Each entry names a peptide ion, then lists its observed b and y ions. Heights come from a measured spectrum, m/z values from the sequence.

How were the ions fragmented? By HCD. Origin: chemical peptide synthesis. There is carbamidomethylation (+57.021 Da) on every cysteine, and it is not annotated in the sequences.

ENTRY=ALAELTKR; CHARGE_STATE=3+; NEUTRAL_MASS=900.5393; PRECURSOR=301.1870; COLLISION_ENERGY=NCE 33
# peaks
175.119: 62 y1
185.128: 17 b2
202.634: 5 y3++
259.176: 12 y4++
303.214: 20 y2
323.698: 3 y5++
359.216: 7 y6++
404.262: 70 y3
517.346: 100 y4
646.388: 46 y5
717.425: 32 y6

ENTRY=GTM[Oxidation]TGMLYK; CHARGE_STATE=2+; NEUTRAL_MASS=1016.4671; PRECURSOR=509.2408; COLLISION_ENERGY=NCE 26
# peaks
147.113: 100 y1
159.076: 31 b2
310.176: 31 y2
423.260: 13 y3
430.206: 44 y7++
480.730: 21 y8++
611.322: 55 y5
712.370: 96 y6
859.405: 77 y7

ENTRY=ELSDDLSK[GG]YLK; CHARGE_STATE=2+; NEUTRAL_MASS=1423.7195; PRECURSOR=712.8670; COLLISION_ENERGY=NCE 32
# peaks
147.113: 36 y1
243.134: 31 b2
260.197: 21 y2
330.166: 4 b3
423.260: 35 y3
433.261: 2 y6++
445.193: 2 b4
490.774: 2 y7++
548.288: 5 y8++
560.220: 6 b5
591.804: 14 y9++
648.346: 5 y10++
665.398: 28 y4
673.304: 3 b6
752.430: 88 y5
760.336: 5 b7
865.514: 38 y6
980.541: 38 y7
1095.568: 34 y8
1182.600: 100 y9
1295.684: 2 y10

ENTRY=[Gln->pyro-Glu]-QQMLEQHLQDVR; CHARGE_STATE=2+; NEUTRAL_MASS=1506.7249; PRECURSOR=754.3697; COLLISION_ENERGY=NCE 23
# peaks
175.119: 9 y1
240.098: 4 b2
274.187: 100 y2
371.138: 22 b3
389.214: 10 y3
448.241: 3 y7++
484.222: 14 b4
512.762: 4 y8++
517.273: 15 y4
569.304: 8 y9++
613.265: 6 b5
630.357: 16 y5
634.824: 7 y10++
767.416: 24 y6
878.383: 10 b7
895.474: 14 y7
991.467: 10 b8
1024.517: 12 y8
1119.525: 6 b9
1137.601: 2 y9
1234.552: 47 b10
1333.620: 4 b11

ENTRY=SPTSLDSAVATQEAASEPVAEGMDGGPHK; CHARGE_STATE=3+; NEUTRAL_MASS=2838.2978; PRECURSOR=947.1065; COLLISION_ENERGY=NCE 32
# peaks
147.113: 6 y1
185.092: 12 b2
284.172: 2 y2
286.140: 8 b3
373.172: 5 b4
381.224: 4 y3
438.246: 3 y4
486.256: 3 b5
495.267: 28 y5
499.722: 4 y10++
597.782: 25 y12++
601.283: 13 b6
610.294: 7 y6
688.315: 3 b7
741.335: 18 y7
759.352: 17 b8
798.356: 29 y8
858.420: 29 b9
927.399: 16 y9
929.457: 29 b10
998.436: 32 y10
1030.505: 3 b11
1040.984: 5 y21++
1076.502: 5 y22++
1097.504: 11 y11
1158.564: 3 b12
1177.532: 9 y24++
1194.557: 100 y12
1287.606: 6 b13
1323.600: 10 y13
1410.632: 19 y14
1481.669: 10 y15
1552.706: 7 y16

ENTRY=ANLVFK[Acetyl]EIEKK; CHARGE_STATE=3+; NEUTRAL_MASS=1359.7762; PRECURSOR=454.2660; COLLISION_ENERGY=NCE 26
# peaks
147.113: 6 y1
186.087: 33 b2
275.208: 12 y2
299.171: 6 b3
404.250: 3 y3
408.745: 9 y6++
482.279: 100 y7++
517.334: 4 y4
531.813: 51 y8++
588.355: 53 y9++
645.377: 18 y10++
646.377: 15 y5
816.483: 13 y6
963.551: 21 y7
1062.619: 4 y8

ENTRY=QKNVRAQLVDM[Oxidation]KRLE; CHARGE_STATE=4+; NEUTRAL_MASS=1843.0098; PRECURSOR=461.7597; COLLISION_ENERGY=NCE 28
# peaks
148.060: 7 y1
273.174: 1 y4++
346.692: 100 y5++
417.246: 7 y3
458.922: 6 y11+++
469.780: 3 b8++
491.945: 4 y12+++
529.959: 22 y13+++
545.341: 6 y4
566.326: 1 b14+++
572.658: 6 y14+++
576.828: 6 b10++
807.403: 3 y6